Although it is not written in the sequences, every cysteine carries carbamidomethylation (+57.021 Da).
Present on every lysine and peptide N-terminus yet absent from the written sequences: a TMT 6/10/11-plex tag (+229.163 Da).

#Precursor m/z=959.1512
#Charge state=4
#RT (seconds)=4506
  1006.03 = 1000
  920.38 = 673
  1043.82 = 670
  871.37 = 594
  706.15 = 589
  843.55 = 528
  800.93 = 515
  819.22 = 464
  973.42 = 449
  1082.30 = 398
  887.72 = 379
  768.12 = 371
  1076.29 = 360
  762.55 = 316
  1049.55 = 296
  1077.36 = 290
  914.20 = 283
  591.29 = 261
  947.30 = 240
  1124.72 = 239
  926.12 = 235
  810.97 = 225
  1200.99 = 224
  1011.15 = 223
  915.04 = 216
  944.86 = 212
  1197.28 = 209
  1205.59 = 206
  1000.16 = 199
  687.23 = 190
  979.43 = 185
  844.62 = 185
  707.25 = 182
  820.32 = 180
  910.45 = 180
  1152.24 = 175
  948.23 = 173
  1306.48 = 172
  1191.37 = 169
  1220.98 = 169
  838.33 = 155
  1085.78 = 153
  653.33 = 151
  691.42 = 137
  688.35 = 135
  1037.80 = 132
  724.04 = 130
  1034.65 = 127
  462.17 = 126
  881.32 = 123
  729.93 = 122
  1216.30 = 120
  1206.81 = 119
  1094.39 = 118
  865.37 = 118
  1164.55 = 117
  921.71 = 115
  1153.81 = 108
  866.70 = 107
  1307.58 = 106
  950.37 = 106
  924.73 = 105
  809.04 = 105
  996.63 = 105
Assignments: y4+ (462.17) | y5+ +E (591.29) | y6+ +D (706.15) | y7+ +L (819.22) | y8+ +Q (947.30) | y9+ +E (1076.29) | y10+ +E (1205.59) | y11+ +T (1306.48) | b4+ (687.23) | b7+ +ASQ (973.42) | b12++ (809.04) | b17+++ (762.55) | b18+++ +D (800.93) | b19+++ +Q (843.55) | b23+++ (1006.03) | b18-H3PO4+++ (768.12) | y6+ 13C (707.25) | y7+ 13C (820.32) | y8+ 13C (948.23) | y9+ 13C (1077.36) | y11+ 13C (1307.58)
Hits:
1. NIDDASQMDLFHRDS[Phospho]DDDQTEEQLDESEAR, 60%
2. NIDDAS[Phospho]QMDLFHRDSDDDQTEEQLDESEAR, 25%
3. NIDDASQMDLFHRDSDDDQT[Phospho]EEQLDESEAR, 15%
The peaks do not settle the modification site.
Source protein: Claspin (CLSPN, Q9HAW4)
Measured neutral mass: 3832.576 Da

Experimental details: Organism(s): Homo sapiens. Digestion of the proteins employed trypsin. Data were collected with CID fragmentation on Orbitrap Fusion Lumos. The fragment scans are low resolution (about ±0.5 m/z).